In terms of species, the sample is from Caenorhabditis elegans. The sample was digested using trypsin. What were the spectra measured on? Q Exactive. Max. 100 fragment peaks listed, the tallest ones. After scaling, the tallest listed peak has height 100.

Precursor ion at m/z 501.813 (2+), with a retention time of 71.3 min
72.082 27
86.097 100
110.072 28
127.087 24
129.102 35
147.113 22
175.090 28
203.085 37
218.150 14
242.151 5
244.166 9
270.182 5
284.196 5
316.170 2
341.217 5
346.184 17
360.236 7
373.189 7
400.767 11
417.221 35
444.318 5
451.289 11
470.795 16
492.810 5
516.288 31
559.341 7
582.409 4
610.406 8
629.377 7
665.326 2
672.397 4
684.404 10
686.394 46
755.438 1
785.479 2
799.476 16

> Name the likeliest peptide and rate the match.
TTLKDLLAK
P(correct): 99%
Other contenders: -

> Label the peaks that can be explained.
immonium L/I at 86.097 | y1-H2O+ at 129.102 | y1+ at 147.113 | y2+ at 218.150 | y7++ at 400.767 | y4+ at 444.318 | y8++ at 451.289 | prec-H2O++ at 492.810 | y5+ at 559.341 | b6+ at 672.397 | b7+ at 785.479
Apparently also in the isolation window: AMIGLVAGGGR/2 at m/z 501.28, with b2+ at 203.085 | b3+ at 316.170 | y4+ at 346.184 | b4+ at 373.189 | y5+ at 417.221 | y6+ at 516.288 | y7+ at 629.377 | y8+ at 686.394 | y9+ at 799.476